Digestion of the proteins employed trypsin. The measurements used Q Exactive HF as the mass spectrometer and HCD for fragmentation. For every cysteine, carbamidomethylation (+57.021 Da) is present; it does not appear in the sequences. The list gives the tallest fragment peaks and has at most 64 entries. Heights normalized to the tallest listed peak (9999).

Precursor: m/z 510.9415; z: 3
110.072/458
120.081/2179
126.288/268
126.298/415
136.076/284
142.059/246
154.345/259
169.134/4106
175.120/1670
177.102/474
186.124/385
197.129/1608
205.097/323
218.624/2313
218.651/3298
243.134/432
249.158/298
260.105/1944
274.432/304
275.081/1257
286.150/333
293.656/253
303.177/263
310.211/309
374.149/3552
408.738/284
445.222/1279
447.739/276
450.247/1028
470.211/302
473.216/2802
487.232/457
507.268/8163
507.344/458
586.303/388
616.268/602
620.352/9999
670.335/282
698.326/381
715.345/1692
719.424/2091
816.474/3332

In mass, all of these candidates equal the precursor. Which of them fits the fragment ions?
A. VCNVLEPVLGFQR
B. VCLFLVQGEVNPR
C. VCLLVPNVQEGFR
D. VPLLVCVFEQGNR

The peptide is VCNVLEPVLGFQR (A). Matched b and y ions: 13 for A, 2 for B, 2 for C and 3 for D.

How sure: 99%
Matched peaks: immonium F (120.081), int. PV-CO (169.134), y1+ (175.120), int. GF-CO (177.102), int. PV (197.129), int. GF (205.097), int. LE (243.134), b2+ (260.105), int. CN (275.081), y2-NH3+ (286.150), y2+ (303.177), int. PVL (310.211), b3+ (374.149), y7++ (408.738), a4+ (445.222), y3+ (450.247), b4+ (473.216), int. CNVL (487.232), y4+ (507.268), b5+ (586.303), y5+ (620.352), b6+ (715.345), y6+ (719.424), y7+ (816.474)